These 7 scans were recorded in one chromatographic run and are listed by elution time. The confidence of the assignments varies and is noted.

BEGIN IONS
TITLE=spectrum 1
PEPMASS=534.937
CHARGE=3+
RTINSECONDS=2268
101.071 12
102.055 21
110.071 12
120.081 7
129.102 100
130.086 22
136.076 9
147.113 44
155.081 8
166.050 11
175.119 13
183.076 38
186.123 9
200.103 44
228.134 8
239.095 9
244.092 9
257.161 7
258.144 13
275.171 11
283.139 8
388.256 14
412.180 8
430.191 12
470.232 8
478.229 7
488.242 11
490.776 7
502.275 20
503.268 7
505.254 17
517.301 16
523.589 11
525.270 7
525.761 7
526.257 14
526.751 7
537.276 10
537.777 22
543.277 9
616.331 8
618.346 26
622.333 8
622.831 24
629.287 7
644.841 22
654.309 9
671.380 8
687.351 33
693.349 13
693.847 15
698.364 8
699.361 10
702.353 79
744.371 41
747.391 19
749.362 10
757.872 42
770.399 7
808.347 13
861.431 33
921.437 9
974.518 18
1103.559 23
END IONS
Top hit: AQN[Deamidated]GKEINETELQK
Confidence in the match: 99%
Modified residues: deamidation on N3 | Elemental formula: C66H111N19O27 | Calculated monoisotopic mass: 1601.7897 Da | Share of listed intensity explained: 62% | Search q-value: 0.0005 | From protein: Putative carbohydrate metabolism domain-containing protein (DWX27_18910, A0A3E4KZG6) | Protein's organism: Bacteroides intestinalis
Peak annotations:
mz,ion
147.113,y1
275.171,y2
388.256,y3
517.301,y4
618.346,y5
747.391,y6
861.431,y7
974.518,y8
1103.559,y9
616.331,y10^2
644.841,y11^2
702.353,y12^2
200.103,b2
629.287,b6
129.102,y1-H2O
130.086,y1-NH3
257.161,y2-H2O
258.144,y2-NH3
543.277,y9-H2O^2
693.349,y12-H2O^2
693.847,y12-NH3^2
757.872,y13-NH3^2
183.076,b2-NH3
186.123,internal-GK
228.134,internal-IN
244.092,internal-QN[Deamidated]
430.191,internal-N[Deamidated]GKE
101.071,imm Q
102.055,imm E

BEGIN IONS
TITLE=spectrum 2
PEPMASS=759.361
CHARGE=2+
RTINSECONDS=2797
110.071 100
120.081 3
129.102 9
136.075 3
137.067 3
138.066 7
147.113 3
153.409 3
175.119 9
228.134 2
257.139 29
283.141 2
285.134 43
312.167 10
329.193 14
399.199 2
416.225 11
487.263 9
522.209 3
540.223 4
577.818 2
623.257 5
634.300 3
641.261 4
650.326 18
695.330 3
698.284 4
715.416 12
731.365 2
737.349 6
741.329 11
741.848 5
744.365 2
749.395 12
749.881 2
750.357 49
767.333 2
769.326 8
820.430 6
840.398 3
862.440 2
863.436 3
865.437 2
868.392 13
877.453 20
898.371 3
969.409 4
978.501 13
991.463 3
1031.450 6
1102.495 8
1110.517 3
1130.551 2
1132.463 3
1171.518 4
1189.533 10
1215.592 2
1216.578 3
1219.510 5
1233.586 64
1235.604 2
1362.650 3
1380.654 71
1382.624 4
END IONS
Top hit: HFD[Dehydrated]GTTGAVYASPGR
Confidence in the match: 50%
Runners-up: HFDGT[Dehydrated]TGAVYASPGR, probability 40%
Peak annotations, taking the likeliest candidate:
mz,ion
175.119,y1
329.193,y3
416.225,y4
487.263,y5
650.326,y6
749.395,y7
820.430,y8
877.453,y9
978.501,y10
1233.586,y13
1380.654,y14
285.134,b2
540.223,b5
641.261,b6
698.284,b7
769.326,b8
868.392,b9
1031.450,b10
1102.495,b11
1189.533,b12
312.167,y3-NH3
399.199,y4-NH3
1362.650,y14-H2O
522.209,b5-H2O
623.257,b6-H2O
1171.518,b12-H2O
257.139,a2
741.329,a8
840.398,a9
750.357,parent-H2O^2
228.134,internal-GAV
110.071,imm H
120.081,imm F
136.075,imm Y

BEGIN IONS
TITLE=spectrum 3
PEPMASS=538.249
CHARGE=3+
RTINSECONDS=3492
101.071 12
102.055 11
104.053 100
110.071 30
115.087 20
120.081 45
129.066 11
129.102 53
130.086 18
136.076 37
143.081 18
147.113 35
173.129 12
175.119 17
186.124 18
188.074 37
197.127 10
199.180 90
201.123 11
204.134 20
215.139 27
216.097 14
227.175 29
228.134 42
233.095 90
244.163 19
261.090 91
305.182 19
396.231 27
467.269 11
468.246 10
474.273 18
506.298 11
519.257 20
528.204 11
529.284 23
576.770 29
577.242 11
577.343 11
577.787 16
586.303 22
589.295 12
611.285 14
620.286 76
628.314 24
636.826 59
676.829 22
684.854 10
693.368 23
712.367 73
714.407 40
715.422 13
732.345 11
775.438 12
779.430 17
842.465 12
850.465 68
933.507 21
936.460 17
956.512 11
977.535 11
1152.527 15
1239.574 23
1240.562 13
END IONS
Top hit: MEISN[Deamidated]TSHPFYTGK
Confidence in the match: 99%
Modified residues: deamidation on N5 | Elemental formula: C71H105N17O24S | Calculated monoisotopic mass: 1611.7239 Da | Share of listed intensity explained: 51% | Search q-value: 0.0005 | From protein: Large ribosomal subunit protein bL31B (rpmE2, A0A139KYB1) | Protein's organism: Bacteroides intestinalis
Peak annotations:
mz,ion
147.113,y1
204.134,y2
305.182,y3
468.246,y4
712.367,y6
936.460,y8
519.257,y9^2
1152.527,y10
576.770,y10^2
1239.574,y11
620.286,y11^2
676.829,y12^2
261.090,b2
129.102,y1-H2O
130.086,y1-NH3
186.124,y2-H2O
611.285,y11-H2O^2
732.345,y13-H2O^2
233.095,a2
173.129,internal-IS-CO
201.123,internal-IS
102.055,imm E
104.053,imm M
110.071,imm H
120.081,imm F
136.076,imm Y

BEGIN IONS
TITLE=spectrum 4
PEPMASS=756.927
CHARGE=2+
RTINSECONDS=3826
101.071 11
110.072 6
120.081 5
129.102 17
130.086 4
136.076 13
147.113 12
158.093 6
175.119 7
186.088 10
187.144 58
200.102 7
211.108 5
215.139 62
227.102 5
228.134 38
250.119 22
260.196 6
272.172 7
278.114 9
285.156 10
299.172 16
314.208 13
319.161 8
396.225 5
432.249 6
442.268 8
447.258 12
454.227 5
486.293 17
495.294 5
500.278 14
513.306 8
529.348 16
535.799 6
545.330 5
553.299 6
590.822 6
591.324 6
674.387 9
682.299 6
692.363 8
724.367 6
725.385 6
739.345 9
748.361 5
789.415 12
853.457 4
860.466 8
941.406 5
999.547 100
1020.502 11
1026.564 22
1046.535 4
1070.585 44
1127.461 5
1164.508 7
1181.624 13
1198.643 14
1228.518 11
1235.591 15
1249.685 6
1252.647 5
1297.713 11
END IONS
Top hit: TIVQAPLDQVTAQK at M+1
Confidence in the match: 99%
Modified residues: none | Elemental formula: C66H114N18O22 | Calculated monoisotopic mass: 1510.8355 Da | Share of listed intensity explained: 63% | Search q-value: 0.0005 | From protein: Uncharacterized protein (DWX27_15705, A0A3E4KYL8) | Protein's organism: Bacteroides intestinalis
Peak annotations:
mz,ion
147.113,y1
447.258,y4
674.387,y6
789.415,y7
999.547,y9
500.278,y9^2
1070.585,y10
535.799,y10^2
1198.643,y11
1297.713,y12
215.139,b2
314.208,b3
442.268,b4
513.306,b5
129.102,y1-H2O
130.086,y1-NH3
1181.624,y11-NH3
590.822,y11-H2O^2
495.294,b5-H2O
187.144,a2
200.102,internal-QA
228.134,internal-VQ
299.172,internal-VQA
396.225,internal-VQAP
553.299,internal-PLDQV
101.071,imm Q
591.324,y11-H2O^2 isotope

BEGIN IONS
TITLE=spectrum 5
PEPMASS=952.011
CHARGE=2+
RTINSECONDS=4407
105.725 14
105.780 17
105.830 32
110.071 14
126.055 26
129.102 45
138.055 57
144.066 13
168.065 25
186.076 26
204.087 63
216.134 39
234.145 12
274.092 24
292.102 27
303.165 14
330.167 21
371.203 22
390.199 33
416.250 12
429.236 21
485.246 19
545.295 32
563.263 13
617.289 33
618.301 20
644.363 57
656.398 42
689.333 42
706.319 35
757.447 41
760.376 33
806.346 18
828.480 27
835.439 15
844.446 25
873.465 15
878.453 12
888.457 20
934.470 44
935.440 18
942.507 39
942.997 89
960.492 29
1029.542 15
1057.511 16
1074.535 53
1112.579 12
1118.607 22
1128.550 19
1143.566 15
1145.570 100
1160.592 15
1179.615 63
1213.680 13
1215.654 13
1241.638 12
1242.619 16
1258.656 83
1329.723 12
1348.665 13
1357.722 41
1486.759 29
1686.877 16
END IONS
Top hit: SKSLEVIANSLAGFNHSK at M+1
Confidence in the match: 99%
Modified residues: none | Elemental formula: C83H136N24O27 | Calculated monoisotopic mass: 1901.0007 Da | Share of listed intensity explained: 54% | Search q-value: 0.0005
Peak annotations:
mz,ion
234.145,y2
371.203,y3
485.246,y4
689.333,y6
760.376,y7
873.465,y8
960.492,y9
1074.535,y10
1145.570,y11
1258.656,y12
1357.722,y13
1486.759,y14
1686.877,y16
216.134,b2
303.165,b3
416.250,b4
545.295,b5
644.363,b6
757.447,b7
828.480,b8
1029.542,b10
1213.680,b12
878.453,b17^2
129.102,y1-H2O
1057.511,y10-NH3
1128.550,y11-NH3
1241.638,y12-NH3
835.439,y16-NH3^2
942.997,parent-NH3^2
330.167,internal-SLE
429.236,internal-SLEV
110.071,imm H

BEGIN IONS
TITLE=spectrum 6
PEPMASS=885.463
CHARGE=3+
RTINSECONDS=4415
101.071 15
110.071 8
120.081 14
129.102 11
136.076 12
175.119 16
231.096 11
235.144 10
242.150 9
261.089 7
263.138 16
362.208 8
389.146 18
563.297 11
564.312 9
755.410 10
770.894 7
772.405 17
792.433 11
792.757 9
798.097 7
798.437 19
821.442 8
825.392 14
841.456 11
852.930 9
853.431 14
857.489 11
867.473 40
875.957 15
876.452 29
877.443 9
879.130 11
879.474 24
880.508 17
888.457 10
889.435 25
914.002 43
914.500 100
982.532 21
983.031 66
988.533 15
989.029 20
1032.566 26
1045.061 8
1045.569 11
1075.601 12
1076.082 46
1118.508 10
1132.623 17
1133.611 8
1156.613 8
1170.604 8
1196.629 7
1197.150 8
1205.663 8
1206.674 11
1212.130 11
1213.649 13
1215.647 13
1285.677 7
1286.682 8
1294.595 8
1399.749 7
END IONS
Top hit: TEEGFIFTTVKENPITSVKNQNR at M+2
Confidence in the match: 50%
Peak annotations:
mz,ion
175.119,y1
1399.749,y12
988.533,y17^2
1045.061,y18^2
231.096,b2
755.410,y13-H2O^2
879.130,parent-NH3^3
101.071,imm Q
120.081,imm F
989.029,y17^2 isotope
1045.569,y18^2 isotope

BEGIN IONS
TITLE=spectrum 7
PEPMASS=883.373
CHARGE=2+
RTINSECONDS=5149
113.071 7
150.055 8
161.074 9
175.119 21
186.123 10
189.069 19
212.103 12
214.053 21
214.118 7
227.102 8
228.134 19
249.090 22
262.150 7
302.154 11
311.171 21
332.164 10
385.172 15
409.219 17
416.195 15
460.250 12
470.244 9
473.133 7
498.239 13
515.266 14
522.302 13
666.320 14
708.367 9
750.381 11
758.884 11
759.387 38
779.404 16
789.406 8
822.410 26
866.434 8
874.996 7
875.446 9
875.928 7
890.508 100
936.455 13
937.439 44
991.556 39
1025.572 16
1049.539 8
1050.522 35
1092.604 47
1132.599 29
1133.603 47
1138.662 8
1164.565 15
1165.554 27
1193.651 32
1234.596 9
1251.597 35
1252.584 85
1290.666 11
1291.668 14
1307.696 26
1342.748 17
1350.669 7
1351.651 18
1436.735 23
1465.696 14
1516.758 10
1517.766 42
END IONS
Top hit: C[Pyro-carbamidomethyl]DVDENGDVAAEYGIR
Confidence in the match: 35%
Peak annotations:
mz,ion
175.119,y1
708.367,y6
779.404,y7
1050.522,y10
1164.565,y11
473.133,b4

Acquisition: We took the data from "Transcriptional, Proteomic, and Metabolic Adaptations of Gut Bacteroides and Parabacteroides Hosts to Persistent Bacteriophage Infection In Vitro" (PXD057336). Pellets and lyophilized supernatants were lysed in SDS/TEAB, reduced with DTT, alkylated with IAA and trypsin-digested on S-Trap columns. 1D nanoLC-MS/MS ran on a 75 cm C18 column with a 140 min gradient on an Orbitrap Exploris 480, top-15 DDA. The proteins were cleaved with trypsin. Instrument: Orbitrap Exploris 480; fragmentation: HCD.